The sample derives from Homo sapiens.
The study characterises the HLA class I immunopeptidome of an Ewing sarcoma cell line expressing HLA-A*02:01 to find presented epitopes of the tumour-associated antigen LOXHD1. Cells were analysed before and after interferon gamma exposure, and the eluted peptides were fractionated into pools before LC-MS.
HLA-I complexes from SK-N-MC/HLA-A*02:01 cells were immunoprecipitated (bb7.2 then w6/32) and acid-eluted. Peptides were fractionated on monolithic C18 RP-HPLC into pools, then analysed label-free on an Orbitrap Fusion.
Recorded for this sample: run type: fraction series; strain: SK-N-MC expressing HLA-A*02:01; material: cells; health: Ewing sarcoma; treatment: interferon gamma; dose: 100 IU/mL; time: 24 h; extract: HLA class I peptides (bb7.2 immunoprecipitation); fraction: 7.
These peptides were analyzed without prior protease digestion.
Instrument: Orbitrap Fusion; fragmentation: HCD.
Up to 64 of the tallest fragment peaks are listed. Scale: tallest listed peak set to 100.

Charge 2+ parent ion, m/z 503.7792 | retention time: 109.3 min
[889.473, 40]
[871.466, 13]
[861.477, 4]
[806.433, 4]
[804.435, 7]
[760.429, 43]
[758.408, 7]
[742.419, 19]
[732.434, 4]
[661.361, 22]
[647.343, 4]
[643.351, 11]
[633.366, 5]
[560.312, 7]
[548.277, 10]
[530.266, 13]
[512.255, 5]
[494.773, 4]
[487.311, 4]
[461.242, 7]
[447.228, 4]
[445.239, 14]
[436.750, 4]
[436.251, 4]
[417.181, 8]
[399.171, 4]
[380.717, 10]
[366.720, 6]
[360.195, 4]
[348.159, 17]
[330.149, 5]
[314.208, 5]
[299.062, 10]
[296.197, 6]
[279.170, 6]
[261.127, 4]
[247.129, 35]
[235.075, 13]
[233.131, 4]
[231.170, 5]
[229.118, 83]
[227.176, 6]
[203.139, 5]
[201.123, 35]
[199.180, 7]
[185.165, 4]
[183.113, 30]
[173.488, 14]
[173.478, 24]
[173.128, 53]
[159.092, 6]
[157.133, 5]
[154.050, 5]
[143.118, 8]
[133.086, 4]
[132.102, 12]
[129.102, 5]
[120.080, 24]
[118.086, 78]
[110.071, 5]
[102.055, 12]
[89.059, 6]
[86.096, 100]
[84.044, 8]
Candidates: {"SLLSM[+15.9949]LVEV": "high"}
Modified residues: oxidation on M5
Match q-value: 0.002
Source protein: Carboxypeptidase D (CPD, O75976)
Protein's organism: Homo sapiens
Precursor neutral mass: 1005.544 Da
Peak assignments:
[889.473, 40] b8
[871.466, 13] b8-H2O
[861.477, 4] a8
[806.433, 4] y7
[804.435, 7] ?
[760.429, 43] b7
[758.408, 7] ?
[742.419, 19] b7-H2O
[732.434, 4] a7
[661.361, 22] b6
[647.343, 4] ?
[643.351, 11] b6-H2O
[633.366, 5] a6
[560.312, 7] ?
[548.277, 10] b5
[530.266, 13] b5-H2O
[512.255, 5] ?
[494.773, 4] precursor-H2O²⁺
[487.311, 4] ?
[461.242, 7] int. LLSM[+15.9949]
[447.228, 4] int. SM[+15.9949]LV
[445.239, 14] ?
[436.750, 4] ?
[436.251, 4] ?
[417.181, 8] ?
[399.171, 4] ?
[380.717, 10] ?
[366.720, 6] ?
[360.195, 4] int. M[+15.9949]LV
[348.159, 17] int. LSM[+15.9949]
[330.149, 5] int. LSM[+15.9949]-H2O
[314.208, 5] b3
[299.062, 10] ?
[296.197, 6] b3-H2O
[279.170, 6] ?
[261.127, 4] int. M[+15.9949]L
[247.129, 35] y2
[235.075, 13] int. SM[+15.9949]
[233.131, 4] int. M[+15.9949]L-CO
[231.170, 5] ?
[229.118, 83] y2-H2O
[227.176, 6] int. LL
[203.139, 5] ?
[201.123, 35] b2
[199.180, 7] int. LL-CO
[185.165, 4] ?
[183.113, 30] b2-H2O
[173.488, 14] ?
[173.478, 24] ?
[173.128, 53] a2
[159.092, 6] ?
[157.133, 5] ?
[154.050, 5] ?
[143.118, 8] ?
[133.086, 4] ?
[132.102, 12] ?
[129.102, 5] ?
[120.080, 24] ?
[118.086, 78] y1
[110.071, 5] ?
[102.055, 12] imm. E
[89.059, 6] ?
[86.096, 100] imm. L/I
[84.044, 8] imm. E-H2O